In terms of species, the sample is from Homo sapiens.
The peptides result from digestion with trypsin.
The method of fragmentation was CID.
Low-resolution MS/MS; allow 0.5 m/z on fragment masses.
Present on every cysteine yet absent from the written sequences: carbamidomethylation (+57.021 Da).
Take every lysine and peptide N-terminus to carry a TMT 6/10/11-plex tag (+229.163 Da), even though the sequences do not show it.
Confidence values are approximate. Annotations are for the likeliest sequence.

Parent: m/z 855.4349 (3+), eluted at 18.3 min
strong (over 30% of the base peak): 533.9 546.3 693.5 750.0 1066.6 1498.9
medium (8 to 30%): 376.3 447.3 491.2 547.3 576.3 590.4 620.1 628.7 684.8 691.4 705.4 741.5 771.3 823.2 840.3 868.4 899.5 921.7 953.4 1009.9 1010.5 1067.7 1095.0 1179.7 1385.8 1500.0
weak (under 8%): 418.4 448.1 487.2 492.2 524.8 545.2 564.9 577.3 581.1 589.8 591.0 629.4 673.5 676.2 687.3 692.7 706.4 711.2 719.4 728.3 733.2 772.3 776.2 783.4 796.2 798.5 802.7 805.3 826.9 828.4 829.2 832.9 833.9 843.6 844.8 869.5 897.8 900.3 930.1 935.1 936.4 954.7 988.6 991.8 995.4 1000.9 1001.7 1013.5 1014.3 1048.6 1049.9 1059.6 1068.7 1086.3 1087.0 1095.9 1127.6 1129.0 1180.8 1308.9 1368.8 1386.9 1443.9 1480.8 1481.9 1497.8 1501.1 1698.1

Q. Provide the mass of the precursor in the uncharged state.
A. It is 2563.283 Da, since (m/z − 1.00728) × 3 gives that value.

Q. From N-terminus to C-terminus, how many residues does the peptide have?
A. 18 residues.

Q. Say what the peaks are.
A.
376.3  y1
418.4  b2
447.3  y2
448.1  y2 isotope
533.9  y7 2+
546.3  b3
547.3  b3 isotope
576.3  y3
577.3  y3 isotope
590.4  y8 2+
628.7  b9 2+
684.8  b10-H2O 2+ or b10-NH3 2+
693.5  b10 2+
705.4  y4
706.4  y4 isotope
719.4  y10 2+
750.0  b11 2+
771.3  b5
772.3  b5 isotope
798.5  b12 2+
868.4  y5
869.5  y5 isotope
899.5  b6
900.3  b6 isotope
921.7  b14-H2O 2+
1009.9  y15 2+
1013.5  b7
1014.3  b7 isotope
1048.6  y7-H2O
1059.6  b16 2+
1066.6  y7
1067.7  y7 isotope
1095.0  b17 2+
1127.6  b8
1179.7  y8
1180.8  y8 isotope
1385.8  b10
1386.9  b10 isotope
1498.9  b11
1500.0  b11 isotope

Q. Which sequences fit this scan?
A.
* STQPQQNNEELPTYEEAK, 0.99

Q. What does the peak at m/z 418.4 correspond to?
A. m/z 418.4 is labelled b2, which refers to the first 2 residues (ST), charge 1+.

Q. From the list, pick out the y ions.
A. y1, y2, y3, y4, y5, y7, y8, y10 and y15.